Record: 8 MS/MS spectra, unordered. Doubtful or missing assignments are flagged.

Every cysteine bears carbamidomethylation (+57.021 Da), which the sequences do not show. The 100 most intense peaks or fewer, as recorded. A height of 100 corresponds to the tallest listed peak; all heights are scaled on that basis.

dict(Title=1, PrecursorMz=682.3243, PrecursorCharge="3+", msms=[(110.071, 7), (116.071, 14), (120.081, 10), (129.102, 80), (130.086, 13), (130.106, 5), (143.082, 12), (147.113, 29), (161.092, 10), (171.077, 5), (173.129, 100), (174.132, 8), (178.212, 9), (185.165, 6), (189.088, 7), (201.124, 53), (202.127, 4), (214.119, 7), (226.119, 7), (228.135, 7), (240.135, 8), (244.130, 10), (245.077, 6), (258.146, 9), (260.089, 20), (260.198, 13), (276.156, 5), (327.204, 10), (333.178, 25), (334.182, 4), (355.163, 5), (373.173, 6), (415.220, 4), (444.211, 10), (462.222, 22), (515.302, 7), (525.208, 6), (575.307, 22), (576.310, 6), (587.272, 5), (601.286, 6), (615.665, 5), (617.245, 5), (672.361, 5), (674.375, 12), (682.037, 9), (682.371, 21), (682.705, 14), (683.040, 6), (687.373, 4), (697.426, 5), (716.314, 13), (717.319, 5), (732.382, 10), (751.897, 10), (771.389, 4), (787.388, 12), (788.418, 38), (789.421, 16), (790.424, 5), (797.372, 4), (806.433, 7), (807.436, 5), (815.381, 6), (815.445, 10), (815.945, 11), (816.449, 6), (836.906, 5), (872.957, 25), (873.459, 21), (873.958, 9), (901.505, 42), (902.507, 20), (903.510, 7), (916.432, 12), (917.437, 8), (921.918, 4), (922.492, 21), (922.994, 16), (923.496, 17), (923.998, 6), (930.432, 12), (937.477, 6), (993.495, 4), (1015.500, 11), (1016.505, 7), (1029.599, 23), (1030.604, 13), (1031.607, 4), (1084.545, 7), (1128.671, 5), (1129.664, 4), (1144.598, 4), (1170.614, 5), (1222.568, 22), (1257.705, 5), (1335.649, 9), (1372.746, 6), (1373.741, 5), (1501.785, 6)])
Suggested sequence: GKY[+79.9663]NESQEIKNVALN[+0.9840]EK (90%); GKY[+79.9663]NESQEIKNVLAN[+0.9840]EK (10%)
Modifications: phosphorylation on Y3 and deamidation on N15
Marked peaks, assuming the first: 129.102 [y1-H2O], 130.086 [y1-NH3], 130.106 [y1-H2O isotope], 147.113 [y1], 258.146 [y2-H2O], 276.156 [y2], 373.173 [y3-H2O], 515.302 [y9++], 575.307 [y5], 576.310 [y5 isotope], 674.375 [y6], 687.373 [y12++], 751.897 [y13++], 771.389 [y7-NH3], 788.418 [y7], 789.421 [y7 isotope], 790.424 [y7 2nd isotope], 921.918 [y15-NH3++], 930.432 [y15++], 1029.599 [y9], 1030.604 [y9 isotope], 1031.607 [y9 2nd isotope]

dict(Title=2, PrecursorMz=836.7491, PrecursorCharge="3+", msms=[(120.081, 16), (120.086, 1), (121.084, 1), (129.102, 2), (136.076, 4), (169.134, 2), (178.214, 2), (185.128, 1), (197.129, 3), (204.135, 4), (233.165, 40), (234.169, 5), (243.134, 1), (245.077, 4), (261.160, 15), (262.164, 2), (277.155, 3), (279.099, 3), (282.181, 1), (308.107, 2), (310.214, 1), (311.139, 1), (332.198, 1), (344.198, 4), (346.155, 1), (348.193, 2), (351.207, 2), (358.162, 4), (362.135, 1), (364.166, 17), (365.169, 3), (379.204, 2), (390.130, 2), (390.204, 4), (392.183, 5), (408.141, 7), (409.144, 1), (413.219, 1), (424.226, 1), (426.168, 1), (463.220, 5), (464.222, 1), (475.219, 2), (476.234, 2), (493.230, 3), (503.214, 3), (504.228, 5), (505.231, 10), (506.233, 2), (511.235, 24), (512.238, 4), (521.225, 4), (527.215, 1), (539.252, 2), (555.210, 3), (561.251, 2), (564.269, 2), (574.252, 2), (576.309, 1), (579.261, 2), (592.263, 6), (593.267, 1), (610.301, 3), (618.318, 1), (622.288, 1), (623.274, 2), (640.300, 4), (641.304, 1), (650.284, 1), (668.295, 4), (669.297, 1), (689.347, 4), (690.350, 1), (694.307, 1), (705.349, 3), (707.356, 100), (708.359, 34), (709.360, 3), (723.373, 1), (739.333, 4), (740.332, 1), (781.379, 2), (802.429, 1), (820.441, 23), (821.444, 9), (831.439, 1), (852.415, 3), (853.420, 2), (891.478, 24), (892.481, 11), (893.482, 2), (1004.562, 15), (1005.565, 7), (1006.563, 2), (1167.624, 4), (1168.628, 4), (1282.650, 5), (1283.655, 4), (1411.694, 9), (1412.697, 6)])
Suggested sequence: unidentified

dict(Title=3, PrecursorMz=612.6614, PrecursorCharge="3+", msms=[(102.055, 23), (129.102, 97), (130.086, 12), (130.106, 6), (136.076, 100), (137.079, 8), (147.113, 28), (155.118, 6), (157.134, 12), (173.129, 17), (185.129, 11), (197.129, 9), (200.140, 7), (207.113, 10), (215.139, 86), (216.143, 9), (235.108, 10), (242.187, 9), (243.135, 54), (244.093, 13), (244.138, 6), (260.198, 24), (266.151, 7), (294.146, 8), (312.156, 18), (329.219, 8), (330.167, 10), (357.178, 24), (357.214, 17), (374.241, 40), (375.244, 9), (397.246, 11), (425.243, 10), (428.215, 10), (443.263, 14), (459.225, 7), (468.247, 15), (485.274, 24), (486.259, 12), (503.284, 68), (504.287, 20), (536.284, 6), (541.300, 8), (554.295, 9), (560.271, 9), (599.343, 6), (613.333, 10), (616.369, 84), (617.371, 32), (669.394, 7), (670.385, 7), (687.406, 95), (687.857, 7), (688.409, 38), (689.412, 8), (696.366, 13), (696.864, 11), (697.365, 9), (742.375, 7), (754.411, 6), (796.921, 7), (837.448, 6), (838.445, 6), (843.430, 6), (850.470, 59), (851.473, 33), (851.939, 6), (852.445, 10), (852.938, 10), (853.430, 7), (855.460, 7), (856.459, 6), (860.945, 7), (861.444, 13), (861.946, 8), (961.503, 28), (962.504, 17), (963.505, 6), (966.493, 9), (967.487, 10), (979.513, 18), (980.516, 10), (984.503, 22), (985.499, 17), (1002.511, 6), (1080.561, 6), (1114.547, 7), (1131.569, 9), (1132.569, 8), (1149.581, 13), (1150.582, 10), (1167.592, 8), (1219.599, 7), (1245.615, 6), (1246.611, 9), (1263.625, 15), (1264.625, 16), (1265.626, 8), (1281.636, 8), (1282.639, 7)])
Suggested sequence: no confident match

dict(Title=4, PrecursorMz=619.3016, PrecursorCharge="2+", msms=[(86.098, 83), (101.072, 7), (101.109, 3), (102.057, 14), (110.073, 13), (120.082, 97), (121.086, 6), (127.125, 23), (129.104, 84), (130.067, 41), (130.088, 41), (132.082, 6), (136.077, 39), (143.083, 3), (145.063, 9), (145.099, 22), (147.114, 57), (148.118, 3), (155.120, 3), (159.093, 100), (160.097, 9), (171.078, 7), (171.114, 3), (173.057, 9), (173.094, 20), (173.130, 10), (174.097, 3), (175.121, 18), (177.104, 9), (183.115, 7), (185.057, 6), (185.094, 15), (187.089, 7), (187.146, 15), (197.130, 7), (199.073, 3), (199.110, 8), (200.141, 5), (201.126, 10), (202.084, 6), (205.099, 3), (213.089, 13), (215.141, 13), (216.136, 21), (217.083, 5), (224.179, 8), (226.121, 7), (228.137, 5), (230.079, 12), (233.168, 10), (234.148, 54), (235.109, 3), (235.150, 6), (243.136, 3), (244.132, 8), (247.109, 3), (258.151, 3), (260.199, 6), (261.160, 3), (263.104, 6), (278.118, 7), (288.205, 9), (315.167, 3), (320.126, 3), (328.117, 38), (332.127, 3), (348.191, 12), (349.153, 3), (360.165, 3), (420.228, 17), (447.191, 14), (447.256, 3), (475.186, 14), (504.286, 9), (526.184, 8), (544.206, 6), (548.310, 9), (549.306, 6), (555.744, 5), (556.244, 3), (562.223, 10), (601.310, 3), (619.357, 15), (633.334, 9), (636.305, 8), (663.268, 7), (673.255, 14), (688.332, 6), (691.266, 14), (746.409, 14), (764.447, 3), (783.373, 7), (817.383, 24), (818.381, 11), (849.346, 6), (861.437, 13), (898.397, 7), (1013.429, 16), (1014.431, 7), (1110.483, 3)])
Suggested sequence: no peptide assigned

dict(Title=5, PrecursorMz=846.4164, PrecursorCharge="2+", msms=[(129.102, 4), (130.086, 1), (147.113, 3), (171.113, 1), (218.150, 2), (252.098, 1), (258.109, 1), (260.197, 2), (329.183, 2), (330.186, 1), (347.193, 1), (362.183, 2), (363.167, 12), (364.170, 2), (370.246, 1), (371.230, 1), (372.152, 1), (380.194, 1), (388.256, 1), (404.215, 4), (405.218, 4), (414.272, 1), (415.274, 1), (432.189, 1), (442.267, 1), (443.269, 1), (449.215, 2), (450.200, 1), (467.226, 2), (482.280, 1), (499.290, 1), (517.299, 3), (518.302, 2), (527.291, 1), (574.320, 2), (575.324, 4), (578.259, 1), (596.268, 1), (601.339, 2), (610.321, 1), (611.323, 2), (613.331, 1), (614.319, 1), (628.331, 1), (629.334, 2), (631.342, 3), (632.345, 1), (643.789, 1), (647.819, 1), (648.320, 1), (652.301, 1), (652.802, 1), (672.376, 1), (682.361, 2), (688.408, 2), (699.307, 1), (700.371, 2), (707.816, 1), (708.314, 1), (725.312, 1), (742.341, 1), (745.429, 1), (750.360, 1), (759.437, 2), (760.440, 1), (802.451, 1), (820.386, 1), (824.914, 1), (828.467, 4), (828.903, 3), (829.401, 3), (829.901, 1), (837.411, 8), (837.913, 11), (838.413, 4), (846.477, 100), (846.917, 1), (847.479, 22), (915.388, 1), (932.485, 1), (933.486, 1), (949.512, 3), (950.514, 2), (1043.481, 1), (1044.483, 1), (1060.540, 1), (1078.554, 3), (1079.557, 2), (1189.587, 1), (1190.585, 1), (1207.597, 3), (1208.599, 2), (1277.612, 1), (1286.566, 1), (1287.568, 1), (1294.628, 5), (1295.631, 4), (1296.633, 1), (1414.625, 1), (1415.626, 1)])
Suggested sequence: no confident match

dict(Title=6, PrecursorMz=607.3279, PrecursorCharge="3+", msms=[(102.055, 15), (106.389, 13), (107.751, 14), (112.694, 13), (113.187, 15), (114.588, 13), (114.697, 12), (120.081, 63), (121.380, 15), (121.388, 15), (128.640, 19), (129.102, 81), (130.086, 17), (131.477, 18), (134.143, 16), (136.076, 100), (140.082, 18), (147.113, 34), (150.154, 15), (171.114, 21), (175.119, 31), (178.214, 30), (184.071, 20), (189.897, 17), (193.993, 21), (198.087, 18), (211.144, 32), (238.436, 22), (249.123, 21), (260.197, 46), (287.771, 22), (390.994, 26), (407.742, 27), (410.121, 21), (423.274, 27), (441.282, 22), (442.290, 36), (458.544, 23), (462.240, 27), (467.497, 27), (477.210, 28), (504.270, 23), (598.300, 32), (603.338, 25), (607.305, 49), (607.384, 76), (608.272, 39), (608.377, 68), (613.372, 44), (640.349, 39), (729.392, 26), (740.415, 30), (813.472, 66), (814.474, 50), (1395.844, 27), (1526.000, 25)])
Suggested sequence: no peptide assigned

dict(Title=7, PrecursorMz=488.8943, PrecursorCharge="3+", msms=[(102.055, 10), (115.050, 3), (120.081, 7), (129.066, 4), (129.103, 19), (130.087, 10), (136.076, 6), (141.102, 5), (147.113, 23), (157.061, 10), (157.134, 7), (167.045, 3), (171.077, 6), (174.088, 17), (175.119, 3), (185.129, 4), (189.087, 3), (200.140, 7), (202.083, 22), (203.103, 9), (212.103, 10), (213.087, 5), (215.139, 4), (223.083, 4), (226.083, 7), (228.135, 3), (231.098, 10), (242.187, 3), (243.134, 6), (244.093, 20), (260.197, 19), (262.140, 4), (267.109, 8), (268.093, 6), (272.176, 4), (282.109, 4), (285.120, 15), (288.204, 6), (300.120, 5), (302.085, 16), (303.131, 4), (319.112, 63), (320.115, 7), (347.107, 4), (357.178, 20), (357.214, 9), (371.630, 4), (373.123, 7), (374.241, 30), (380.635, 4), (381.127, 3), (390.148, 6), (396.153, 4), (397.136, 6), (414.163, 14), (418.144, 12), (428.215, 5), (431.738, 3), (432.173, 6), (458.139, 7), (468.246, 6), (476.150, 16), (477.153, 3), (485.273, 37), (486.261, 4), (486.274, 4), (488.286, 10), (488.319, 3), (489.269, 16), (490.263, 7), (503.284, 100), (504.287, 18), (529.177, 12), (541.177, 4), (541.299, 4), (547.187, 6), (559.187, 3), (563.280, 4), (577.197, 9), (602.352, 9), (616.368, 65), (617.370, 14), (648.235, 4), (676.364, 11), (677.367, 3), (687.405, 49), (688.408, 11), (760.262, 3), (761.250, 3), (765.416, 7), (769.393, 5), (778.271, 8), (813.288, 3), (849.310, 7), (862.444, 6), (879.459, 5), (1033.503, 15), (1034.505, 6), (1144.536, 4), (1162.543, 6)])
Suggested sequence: NSY[+79.9663]EKFLQLDK (95%)
Modifications: phosphorylation on Y3
Marked peaks: 102.055 [imm(E)], 120.081 [imm(F)], 129.103 [y1-H2O], 130.087 [y1-NH3], 136.076 [imm(Y)], 147.113 [y1], 174.088 [a2], 202.083 [b2], 262.140 [y2], 357.178 [internal QLD], 357.214 [y3-H2O], 485.273 [y4-H2O], 486.261 [y4-NH3], 486.274 [y4-H2O isotope], 503.284 [y4], 504.287 [y4 isotope], 616.368 [y5], 617.370 [y5 isotope], 648.235 [internal Y[+79.9663]EKF]

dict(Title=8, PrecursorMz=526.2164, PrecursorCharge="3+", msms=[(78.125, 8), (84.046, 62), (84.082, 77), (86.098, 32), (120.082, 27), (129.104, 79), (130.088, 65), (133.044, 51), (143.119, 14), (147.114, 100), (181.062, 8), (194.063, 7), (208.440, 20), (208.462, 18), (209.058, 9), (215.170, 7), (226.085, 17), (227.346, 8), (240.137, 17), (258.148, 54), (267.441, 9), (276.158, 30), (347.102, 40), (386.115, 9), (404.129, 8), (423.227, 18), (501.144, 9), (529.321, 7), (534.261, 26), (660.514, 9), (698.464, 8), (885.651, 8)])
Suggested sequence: no confident match

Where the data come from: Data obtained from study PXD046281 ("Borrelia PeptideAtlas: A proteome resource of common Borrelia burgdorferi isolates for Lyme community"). The biological source of the sample is Borreliella burgdorferi. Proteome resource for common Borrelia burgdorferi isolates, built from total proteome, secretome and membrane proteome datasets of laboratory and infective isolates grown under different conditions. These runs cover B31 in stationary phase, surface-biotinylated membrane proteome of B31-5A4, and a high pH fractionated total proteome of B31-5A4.